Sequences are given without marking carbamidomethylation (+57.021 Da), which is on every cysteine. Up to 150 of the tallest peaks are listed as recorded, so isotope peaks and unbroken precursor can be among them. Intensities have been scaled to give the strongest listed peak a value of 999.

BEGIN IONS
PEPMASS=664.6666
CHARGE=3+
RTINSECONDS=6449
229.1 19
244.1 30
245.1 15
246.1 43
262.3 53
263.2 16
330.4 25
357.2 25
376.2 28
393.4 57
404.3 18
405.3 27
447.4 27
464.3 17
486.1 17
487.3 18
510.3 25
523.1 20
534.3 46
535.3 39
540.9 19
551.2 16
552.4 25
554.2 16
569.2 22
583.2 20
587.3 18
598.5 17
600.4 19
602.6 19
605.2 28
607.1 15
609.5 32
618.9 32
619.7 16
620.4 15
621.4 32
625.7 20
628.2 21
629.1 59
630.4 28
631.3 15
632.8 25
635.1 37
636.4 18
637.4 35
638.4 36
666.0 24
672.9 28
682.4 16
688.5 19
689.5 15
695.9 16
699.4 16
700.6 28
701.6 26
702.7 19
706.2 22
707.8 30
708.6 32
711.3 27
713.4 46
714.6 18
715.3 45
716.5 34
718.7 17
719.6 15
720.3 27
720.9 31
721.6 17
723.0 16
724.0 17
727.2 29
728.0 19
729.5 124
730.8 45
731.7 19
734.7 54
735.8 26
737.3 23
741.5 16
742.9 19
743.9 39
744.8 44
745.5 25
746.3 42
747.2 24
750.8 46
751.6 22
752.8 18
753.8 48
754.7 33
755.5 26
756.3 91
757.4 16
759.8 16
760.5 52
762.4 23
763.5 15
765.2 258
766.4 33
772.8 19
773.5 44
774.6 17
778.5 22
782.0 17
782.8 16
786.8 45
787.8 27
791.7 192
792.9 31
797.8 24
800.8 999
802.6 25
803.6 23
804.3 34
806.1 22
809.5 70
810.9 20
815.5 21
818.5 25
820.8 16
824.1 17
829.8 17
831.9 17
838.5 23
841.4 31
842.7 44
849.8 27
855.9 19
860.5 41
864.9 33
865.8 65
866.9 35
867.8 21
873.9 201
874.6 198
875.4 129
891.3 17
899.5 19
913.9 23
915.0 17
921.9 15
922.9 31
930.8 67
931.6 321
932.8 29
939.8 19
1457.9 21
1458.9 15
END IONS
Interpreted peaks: 244.1 = b2+; 246.1 = y2+; 357.2 = b3+; 729.5 = b12++; 756.3 = b13-H2O++ or b13-NH3++; 765.2 = b13++; 791.7 = b14-H2O++; 800.8 = b14++; 818.5 = y14++; 860.5 = b7+; 873.9 = b15++
Top hit: DQIETLCQERALAAFNL
Chance of being right: 99%
Mass error: -0.1 ppm | Explained intensity: 32% | Bonds covered: 7 of 16 | Protein match: Probable serine hydroxymethyltransferase, cytosolic (SPAC24C9.12c, O13972) | Protein positions: 76-92 | Organism: Schizosaccharomyces pombe | Measured neutral mass: 1990.978 Da

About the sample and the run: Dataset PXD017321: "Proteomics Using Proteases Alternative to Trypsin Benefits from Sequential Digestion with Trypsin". This one is from Schizosaccharomyces pombe OY26. Acquisition details: instrument LTQ Orbitrap Elite, fragmentation CID. Fragment m/z values are accurate only to about 0.5.